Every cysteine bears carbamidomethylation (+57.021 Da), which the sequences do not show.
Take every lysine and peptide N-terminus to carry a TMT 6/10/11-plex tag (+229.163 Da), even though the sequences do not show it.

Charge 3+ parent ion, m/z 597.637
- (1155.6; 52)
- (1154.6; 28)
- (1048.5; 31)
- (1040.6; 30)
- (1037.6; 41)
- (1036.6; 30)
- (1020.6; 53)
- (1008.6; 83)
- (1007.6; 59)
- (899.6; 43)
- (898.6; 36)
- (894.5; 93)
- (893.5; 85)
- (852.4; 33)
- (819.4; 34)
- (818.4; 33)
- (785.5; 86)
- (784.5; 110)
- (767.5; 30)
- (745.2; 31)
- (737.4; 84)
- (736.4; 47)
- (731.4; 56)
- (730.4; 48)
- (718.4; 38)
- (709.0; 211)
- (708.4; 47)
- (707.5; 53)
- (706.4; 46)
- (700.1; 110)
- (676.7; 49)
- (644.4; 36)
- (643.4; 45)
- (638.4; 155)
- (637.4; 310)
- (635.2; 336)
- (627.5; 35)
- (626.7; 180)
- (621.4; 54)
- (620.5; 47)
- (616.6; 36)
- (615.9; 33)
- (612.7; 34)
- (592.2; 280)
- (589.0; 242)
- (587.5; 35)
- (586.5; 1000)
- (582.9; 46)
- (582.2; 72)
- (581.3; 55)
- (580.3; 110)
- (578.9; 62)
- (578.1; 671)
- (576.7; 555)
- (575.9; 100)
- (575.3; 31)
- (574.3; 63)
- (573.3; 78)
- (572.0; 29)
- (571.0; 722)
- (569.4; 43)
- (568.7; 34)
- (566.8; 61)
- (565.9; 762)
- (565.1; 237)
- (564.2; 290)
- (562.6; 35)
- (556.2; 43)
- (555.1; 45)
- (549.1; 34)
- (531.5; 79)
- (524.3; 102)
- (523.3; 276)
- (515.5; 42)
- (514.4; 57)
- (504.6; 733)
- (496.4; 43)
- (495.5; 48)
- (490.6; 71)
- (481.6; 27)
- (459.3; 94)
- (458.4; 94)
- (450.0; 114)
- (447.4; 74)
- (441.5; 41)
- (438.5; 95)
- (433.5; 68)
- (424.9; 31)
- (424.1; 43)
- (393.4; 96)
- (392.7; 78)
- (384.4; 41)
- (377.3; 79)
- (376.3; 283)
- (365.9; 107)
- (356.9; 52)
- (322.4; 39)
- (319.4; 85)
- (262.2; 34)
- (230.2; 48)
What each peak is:
- y3²⁺, 319.4
- b4²⁺, 365.9
- y1, 376.3
- b5-H2O²⁺, 438.5
- y5²⁺, 450.0
- b6²⁺, 504.6
- b2, 514.4
- y2, 523.3
- y2 iso1, 524.3
- y7-H2O²⁺, 565.9
- b7²⁺, 578.1
- b8²⁺, 635.2
- y3, 637.4
- y3 iso1, 638.4
- b3, 643.4
- b4, 730.4
- y4, 784.5
- b5, 893.5
- y5, 898.6
- b6, 1007.6
- b7, 1154.6
Top hit: FHESYNFNM[Oxidation]K 0.99
PTMs: oxidation on M9
Chemical formula: C76[13C]8H121N17[15N]2O22S
Explained intensity: 38%
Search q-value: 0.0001
Precursor neutral mass: 1789.889 Da

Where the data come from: Species of origin: Homo sapiens. Conditions of this sample: run type: fraction series; strain: Jurkat; material: cells; health: T-cell acute lymphoblastic leukemia cell line; time: 4 hours; tmt channels: vehicle (DMSO) x3, ALV1 1 µM, ALV2 1 µM; fraction: 14. Digestion protease: trypsin. Acquisition: CID on Orbitrap Fusion Lumos. Fragment tolerance: 0.5 m/z.